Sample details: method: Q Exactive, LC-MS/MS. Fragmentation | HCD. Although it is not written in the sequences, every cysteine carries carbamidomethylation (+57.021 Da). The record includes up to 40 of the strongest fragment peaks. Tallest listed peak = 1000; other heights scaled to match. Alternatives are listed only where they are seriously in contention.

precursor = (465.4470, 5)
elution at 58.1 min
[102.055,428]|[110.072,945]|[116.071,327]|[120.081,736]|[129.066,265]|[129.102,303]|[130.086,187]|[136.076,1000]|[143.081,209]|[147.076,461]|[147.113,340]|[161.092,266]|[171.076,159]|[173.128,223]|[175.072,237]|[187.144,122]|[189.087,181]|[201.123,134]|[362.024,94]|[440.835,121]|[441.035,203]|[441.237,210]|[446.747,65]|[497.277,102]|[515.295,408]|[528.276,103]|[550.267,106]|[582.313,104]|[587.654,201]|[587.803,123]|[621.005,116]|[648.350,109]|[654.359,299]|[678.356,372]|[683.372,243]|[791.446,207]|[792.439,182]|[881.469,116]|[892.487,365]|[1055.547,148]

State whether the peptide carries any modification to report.
No, none to report.

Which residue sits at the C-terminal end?
K = lysine.

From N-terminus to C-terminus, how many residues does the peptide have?
The peptide has 20 residues.

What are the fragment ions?
immonium H 110.07, y1-18 129.10, y1-17 130.09, immonium Y 136.08, a2 147.08, y1 147.11, int(ST-28) 161.09, int(ST-18) 171.08, int(TV-28) 173.13, b2 175.07, int(ST) 189.09, int(TV) 201.12, y7(2+) 446.75, y4-18 497.28, y4 515.30, y8(2+) 528.28, y14(3+) 587.65, y9-18(2+) 587.80, y16(3+) 654.36, y5 678.36, y17(3+) 683.37, y6 791.45, y7 892.49, y8 1055.55

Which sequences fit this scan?
SSTSTVPRITTHYTIYPRDK, 0.99

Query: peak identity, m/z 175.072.
m/z 175.072 is labelled b2, which refers to the first 2 residues (SS), charge 1+.

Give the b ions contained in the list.
b2.